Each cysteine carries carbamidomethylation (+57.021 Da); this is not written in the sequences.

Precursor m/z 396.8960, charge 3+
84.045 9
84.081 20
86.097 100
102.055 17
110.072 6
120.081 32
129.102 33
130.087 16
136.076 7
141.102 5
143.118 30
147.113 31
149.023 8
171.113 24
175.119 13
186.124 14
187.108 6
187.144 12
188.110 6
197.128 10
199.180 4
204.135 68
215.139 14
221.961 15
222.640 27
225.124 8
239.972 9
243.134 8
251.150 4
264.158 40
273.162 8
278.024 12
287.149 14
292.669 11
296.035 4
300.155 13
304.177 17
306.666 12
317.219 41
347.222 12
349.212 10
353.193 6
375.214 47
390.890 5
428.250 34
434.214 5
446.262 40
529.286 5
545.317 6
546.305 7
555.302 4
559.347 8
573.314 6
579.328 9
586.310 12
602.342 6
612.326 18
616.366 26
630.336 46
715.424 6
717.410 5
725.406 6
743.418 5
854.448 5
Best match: FRAPTGLELGK (99%)
Modifications: none
Chemical formula: C54H89N15O15
Matched intensity: 77%
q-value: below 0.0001
Neutral mass: 1187.666 Da
Annotation: 147.113 y1 +K | 204.135 y2 +G | 317.219 y3 +L | 446.262 y4 +E | 559.347 y5 +L | 616.366 y6 +G | 717.410 y7 +T | 304.177 b2 +FR | 375.214 b3 +A | 188.110 b3++ | 573.314 b5 +PT | 630.336 b6 +G | 743.418 b7 +L | 129.102 y1-H2O | 130.087 y1-NH3 | 186.124 y2-H2O | 187.108 y2-NH3 | 428.250 y4-H2O | 287.149 b2-NH3 | 555.302 b5-H2O | 612.326 b6-H2O | 306.666 b6-H2O++ | 725.406 b7-H2O | 854.448 b8-H2O | 347.222 a3 | 545.317 a5 | 602.342 a6 | 715.424 a7 | 390.890 prec-H2O+++ | 143.118 internal GL-CO | 171.113 internal GL | 215.139 internal LE-CO | 225.124 internal LE-H2O | 243.134 internal LE | 300.155 internal GLE | 84.045 imm. E-H2O | 84.081 imm. K-NH3 | 86.097 imm. L/I | 102.055 imm. E | 120.081 imm. F

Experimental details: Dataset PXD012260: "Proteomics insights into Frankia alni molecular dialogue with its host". Organism of origin: Frankia alni ACN14a. Sample conditions: strain: ACN14a. The proteins had been digested by trypsin. Note that the instrument was Q Exactive.